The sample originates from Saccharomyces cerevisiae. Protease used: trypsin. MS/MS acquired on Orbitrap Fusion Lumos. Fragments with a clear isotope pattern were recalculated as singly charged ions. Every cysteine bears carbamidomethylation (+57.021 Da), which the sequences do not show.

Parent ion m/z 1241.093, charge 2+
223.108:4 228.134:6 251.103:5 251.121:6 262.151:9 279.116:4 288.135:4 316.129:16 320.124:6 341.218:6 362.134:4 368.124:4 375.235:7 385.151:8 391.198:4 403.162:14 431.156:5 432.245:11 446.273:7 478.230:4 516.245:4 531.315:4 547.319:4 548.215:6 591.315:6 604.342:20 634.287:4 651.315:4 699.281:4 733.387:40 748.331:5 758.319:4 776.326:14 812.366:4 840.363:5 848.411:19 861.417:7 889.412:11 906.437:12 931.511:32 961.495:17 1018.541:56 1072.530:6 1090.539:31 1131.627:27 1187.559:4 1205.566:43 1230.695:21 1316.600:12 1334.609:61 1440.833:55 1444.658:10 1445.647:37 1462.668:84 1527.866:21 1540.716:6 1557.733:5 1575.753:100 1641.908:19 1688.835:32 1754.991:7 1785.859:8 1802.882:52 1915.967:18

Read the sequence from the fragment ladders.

In neutral form, the 2+ precursor at m/z 1241.093 has a mass of 2480.171 Da.

In the y series, reading runs from the C-terminus and begins at water plus a proton (19.018):
y2 262.151: +243.133 = a gap (could be D + K, or R + S, in either order)
y3 375.235: +113.084 = L/I
y4 446.273: +71.038 = A
y5 547.319: +101.046 = T
y6 604.342: +57.023 = G
y7 733.387: +129.045 = E
y8 848.411: +115.024 = D
y9 961.495: +113.084 = L/I
y10 1090.539: +129.044 = E
y11 1205.566: +115.027 = D
y12 1334.609: +129.043 = E
y13 1462.668: +128.059 = Q
y14 1575.753: +113.085 = L/I
y15 1688.835: +113.082 = L/I
y16 1802.882: +114.047 = N
y17 1915.967: +113.085 = L/I
Step from the final y ion to the whole peptide (MH+): 565.21 = a stretch of undetermined residues

The b series is read from the N-terminus and starts from a proton (1.007):
b2 316.129: +315.122 = a gap (could be E + W, in either order)
b3 403.162: +87.033 = S
b 906.437: +503.275 = a stretch of undetermined residues

Between the cleavages of b 403.162 and y 1915.967, by the precursor mass: 163.06 = Y

What the steps support is {315.122}SYLNLLQEDELDEGTAL{243.133}; they leave the rest open. I and L are not distinguished.

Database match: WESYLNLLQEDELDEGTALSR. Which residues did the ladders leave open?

Gap 315.122 -> WE (315.122)
Gap 243.133 -> SR (243.133)
The peptide's calculated mass is 2480.171 Da.

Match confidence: 99%
Peak annotations:
  262.151 y2
  375.235 y3
  446.273 y4
  547.319 y5
  604.342 y6
  733.387 y7
  848.411 y8
  961.495 y9
  1090.539 y10
  1205.566 y11
  1334.609 y12
  1462.668 y13
  1575.753 y14
  1688.835 y15
  1802.882 y16
  1915.967 y17
  316.129 b2
  403.162 b3
  906.437 b7
  1072.530 y10-H2O
  1187.559 y11-H2O
  1316.600 y12-H2O
  1444.658 y13-H2O
  1445.647 y13-NH3
  1557.733 y14-H2O
  1785.859 y16-NH3
  385.151 b3-H2O
  548.215 b4-H2O
  776.326 b6-NH3
  889.412 b7-NH3
  288.135 a2
  223.108 internal SY-CO
  228.134 internal LN
  251.103 internal SY
  341.218 internal LNL
  391.198 internal YLN
  478.230 internal SYLN